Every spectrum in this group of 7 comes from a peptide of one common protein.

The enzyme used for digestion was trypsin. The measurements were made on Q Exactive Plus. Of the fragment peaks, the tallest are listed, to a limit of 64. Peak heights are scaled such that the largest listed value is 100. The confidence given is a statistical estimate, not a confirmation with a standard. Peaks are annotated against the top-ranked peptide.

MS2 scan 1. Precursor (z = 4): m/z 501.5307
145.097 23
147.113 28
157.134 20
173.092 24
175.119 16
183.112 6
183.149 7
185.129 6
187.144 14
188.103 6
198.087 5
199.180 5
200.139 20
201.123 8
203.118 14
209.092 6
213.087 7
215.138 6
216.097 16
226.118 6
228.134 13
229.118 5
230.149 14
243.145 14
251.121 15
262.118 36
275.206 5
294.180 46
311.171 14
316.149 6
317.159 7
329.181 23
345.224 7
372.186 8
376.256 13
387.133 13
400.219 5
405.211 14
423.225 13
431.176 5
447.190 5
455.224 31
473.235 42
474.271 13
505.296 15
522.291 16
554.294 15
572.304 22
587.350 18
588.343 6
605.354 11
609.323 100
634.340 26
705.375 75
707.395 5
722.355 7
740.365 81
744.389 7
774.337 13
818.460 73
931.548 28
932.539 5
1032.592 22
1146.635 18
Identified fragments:
| m/z | ion |
|---|---|
| 147.113 | y1 +K |
| 275.206 | y2 +K |
| 376.256 | y3 +T |
| 505.296 | y4 +E |
| 634.340 | y5 +E |
| 705.375 | y6 +A |
| 818.460 | y7 +I |
| 931.548 | y8 +L |
| 1032.592 | y9 +T |
| 1146.635 | y10 +N |
| 243.145 | b2 +NK |
| 372.186 | b3 +E |
| 473.235 | b4 +T |
| 572.304 | b5 +V |
| 744.389 | b7 +TA |
| 707.395 | y13-H2O 2+ |
| 226.118 | b2-NH3 |
| 455.224 | b4-H2O |
| 554.294 | b5-H2O |
| 311.171 | int(LNT-H2O) |
| 329.181 | int(LNT) |
| 400.219 | int(TALN) |
| 431.176 | int(AEET) |
Interpretation: NKETVTALNTLIAEETKK (99%)

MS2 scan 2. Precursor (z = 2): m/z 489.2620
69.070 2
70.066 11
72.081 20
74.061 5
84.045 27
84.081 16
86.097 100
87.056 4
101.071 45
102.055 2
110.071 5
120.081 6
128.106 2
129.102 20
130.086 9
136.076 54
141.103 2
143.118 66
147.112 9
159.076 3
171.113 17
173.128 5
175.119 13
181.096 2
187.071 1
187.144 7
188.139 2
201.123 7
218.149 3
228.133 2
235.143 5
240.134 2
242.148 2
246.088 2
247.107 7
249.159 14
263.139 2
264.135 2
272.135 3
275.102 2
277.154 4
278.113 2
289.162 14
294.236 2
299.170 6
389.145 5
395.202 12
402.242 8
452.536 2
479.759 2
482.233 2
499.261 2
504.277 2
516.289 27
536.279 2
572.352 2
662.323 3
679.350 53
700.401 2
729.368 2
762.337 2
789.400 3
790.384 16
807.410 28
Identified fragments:
| m/z | ion |
|---|---|
| 175.119 | y1 +R |
| 289.162 | y2 +N |
| 402.242 | y3 +I |
| 516.289 | y4 +N |
| 679.350 | y5 +Y |
| 807.410 | y6 +Q |
| 171.113 | b2 +GL |
| 299.170 | b3 +Q |
| 272.135 | y2-NH3 |
| 499.261 | y4-NH3 |
| 662.323 | y5-NH3 |
| 790.384 | y6-NH3 |
| 143.118 | a2 |
| 228.133 | int(NI) |
| 242.148 | int(LQ) |
| 278.113 | int(YN) |
| 84.045 | Q-NH3 immonium |
| 86.097 | L/I immonium |
| 87.056 | N immonium |
| 101.071 | Q immonium |
| 136.076 | Y immonium |
Interpretation: GLQYNINR (99%)

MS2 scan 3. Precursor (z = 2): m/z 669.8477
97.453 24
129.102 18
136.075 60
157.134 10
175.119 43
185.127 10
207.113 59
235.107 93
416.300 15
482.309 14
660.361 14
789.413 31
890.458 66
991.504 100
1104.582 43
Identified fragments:
| m/z | ion |
|---|---|
| 175.119 | y1 +R |
| 416.300 | y3 +KI |
| 660.361 | y5 +ED |
| 789.413 | y6 +E |
| 890.458 | y7 +T |
| 991.504 | y8 +T |
| 1104.582 | y9 +L |
| 235.107 | b2 +YA |
| 207.113 | a2 |
| 157.134 | int(AL-CO) |
| 185.127 | int(AL) |
| 136.075 | Y immonium |
Interpretation: YALTTEEDKIR (99%)

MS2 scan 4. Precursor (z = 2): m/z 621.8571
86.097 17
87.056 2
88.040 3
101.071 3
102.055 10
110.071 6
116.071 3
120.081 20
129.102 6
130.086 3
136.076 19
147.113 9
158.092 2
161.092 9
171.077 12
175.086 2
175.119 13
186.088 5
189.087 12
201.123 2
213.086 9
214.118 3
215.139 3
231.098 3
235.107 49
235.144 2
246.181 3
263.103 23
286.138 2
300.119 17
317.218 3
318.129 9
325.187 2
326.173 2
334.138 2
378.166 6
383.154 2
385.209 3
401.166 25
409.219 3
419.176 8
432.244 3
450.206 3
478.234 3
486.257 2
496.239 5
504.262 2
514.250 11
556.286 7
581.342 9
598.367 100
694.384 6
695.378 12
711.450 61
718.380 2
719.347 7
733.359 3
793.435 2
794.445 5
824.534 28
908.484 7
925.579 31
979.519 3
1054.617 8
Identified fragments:
| m/z | ion |
|---|---|
| 175.119 | y1 +R |
| 598.367 | y5 |
| 711.450 | y6 +I |
| 824.534 | y7 +I |
| 925.579 | y8 +T |
| 1054.617 | y9 +E |
| 189.087 | b2 +TS |
| 318.129 | b3 +E |
| 419.176 | b4 +T |
| 158.092 | y1-NH3 |
| 581.342 | y5-NH3 |
| 171.077 | b2-H2O |
| 300.119 | b3-H2O |
| 401.166 | b4-H2O |
| 514.250 | b5-H2O |
| 161.092 | a2 |
| 213.086 | int(ET-H2O) |
| 214.118 | int(NV) |
| 215.139 | int(TI) |
| 231.098 | int(ET) |
| 325.187 | int(PLN) |
| 86.097 | L/I immonium |
| 87.056 | N immonium |
| 102.055 | E immonium |
Interpretation: TSETIIPLNVR (99%)
Looks chimeric with: AYRDNLEANYQNADQYFYAR (4+, m/z 622.03): b2 235.107, y3 409.219, y4 556.286, y5 719.347, b6 733.359

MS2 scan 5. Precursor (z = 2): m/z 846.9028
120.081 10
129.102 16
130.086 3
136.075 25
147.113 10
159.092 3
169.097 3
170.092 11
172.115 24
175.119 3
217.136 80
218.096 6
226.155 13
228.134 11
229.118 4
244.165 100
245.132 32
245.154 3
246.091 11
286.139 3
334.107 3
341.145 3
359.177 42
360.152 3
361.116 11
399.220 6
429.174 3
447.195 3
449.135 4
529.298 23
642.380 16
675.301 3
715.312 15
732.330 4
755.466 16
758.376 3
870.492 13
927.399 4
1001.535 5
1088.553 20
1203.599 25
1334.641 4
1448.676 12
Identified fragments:
| m/z | ion |
|---|---|
| 147.113 | y1 +K |
| 244.165 | y2 +P |
| 529.298 | y5 +GID |
| 642.380 | y6 +L |
| 755.466 | y7 +L |
| 870.492 | y8 +D |
| 1001.535 | y9 +M |
| 1203.599 | y11 +DS |
| 1448.676 | y13 +NM |
| 245.132 | b2 +ML |
| 359.177 | b3 +N |
| 129.102 | y1-H2O |
| 130.086 | y1-NH3 |
| 226.155 | y2-H2O |
| 217.136 | a2 |
| 218.096 | int(NM-CO) |
| 228.134 | int(LN) |
| 229.118 | int(DL) |
| 246.091 | int(NM) |
| 286.139 | int(GID) |
| 334.107 | int(MDS) |
| 361.116 | int(NMD) |
| 399.220 | int(DLLG) |
| 449.135 | int(DSMD) |
Interpretation: MLNMDSMDLLGIDPK (99%)

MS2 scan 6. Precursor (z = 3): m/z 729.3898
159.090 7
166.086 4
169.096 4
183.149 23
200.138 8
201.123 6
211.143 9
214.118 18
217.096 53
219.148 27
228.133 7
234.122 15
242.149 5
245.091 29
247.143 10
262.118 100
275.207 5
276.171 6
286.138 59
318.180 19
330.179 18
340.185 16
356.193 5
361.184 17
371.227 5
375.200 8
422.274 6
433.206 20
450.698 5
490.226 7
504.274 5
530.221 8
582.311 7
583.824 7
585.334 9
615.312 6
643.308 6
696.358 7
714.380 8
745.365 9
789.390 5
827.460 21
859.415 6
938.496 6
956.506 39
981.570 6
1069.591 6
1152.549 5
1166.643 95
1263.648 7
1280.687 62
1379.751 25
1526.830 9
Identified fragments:
| m/z | ion |
|---|---|
| 275.207 | y2 +KK |
| 422.274 | y3 +F |
| 585.334 | y4 +Y |
| 714.380 | y5 +E |
| 827.460 | y6 +L |
| 956.506 | y7 +E |
| 1069.591 | y8 +I |
| 1166.643 | y9 +P |
| 583.824 | y9 2+ |
| 1280.687 | y10 +N |
| 1379.751 | y11 +V |
| 1526.830 | y12 +F |
| 262.118 | b2 +FN |
| 375.200 | b3 +L |
| 490.226 | b4 +D |
| 938.496 | y7-H2O |
| 1263.648 | y10-NH3 |
| 245.091 | b2-NH3 |
| 530.221 | b5-NH3 |
| 643.308 | b6-NH3 |
| 789.390 | b7-H2O |
| 234.122 | a2 |
| 183.149 | int(PI-CO) |
| 200.138 | int(NL-CO) |
| 211.143 | int(PI) |
| 214.118 | int(VN) |
| 219.148 | int(FV-CO) |
| 228.133 | int(NL) |
| 247.143 | int(FV) |
| 276.171 | int(FK) |
| 286.138 | int(LDG) |
| 318.180 | int(GIF) |
| 340.185 | int(PIE) |
| 361.184 | int(FVN) |
| 433.206 | int(DGIF) |
| 582.311 | int(PIELE) |
Interpretation: FNLDGIFVNPIELEYFKK (99%)

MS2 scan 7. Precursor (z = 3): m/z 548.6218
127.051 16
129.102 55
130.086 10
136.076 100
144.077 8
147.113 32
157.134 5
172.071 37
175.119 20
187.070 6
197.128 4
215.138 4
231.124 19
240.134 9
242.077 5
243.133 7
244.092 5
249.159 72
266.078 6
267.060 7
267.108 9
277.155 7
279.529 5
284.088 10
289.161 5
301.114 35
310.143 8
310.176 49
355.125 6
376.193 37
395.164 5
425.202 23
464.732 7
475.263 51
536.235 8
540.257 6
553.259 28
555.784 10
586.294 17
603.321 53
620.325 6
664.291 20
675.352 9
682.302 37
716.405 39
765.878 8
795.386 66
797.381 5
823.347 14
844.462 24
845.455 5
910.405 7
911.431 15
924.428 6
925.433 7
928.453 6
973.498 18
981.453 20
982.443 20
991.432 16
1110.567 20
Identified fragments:
| m/z | ion |
|---|---|
| 175.119 | y1 +R |
| 289.161 | y2 +N |
| 376.193 | y3 +S |
| 475.263 | y4 +V |
| 603.321 | y5 +Q |
| 716.405 | y6 +I |
| 844.462 | y7 +Q |
| 973.498 | y8 +E |
| 1110.567 | y9 +H |
| 555.784 | y9 2+ |
| 765.878 | y12 2+ +YEK |
| 277.155 | b2 +LY |
| 928.453 | b7 |
| 464.732 | b7 2+ |
| 586.294 | y5-NH3 |
| 675.352 | y11-H2O 2+ |
| 911.431 | b7-NH3 |
| 249.159 | a2 |
| 267.108 | int(HE) |
| 136.076 | Y immonium |
Interpretation: LYEKHEQIQVSNR (99%)

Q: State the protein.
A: Merozoite surface protein 1 (PBANKA_0831000, A0A509ALB2).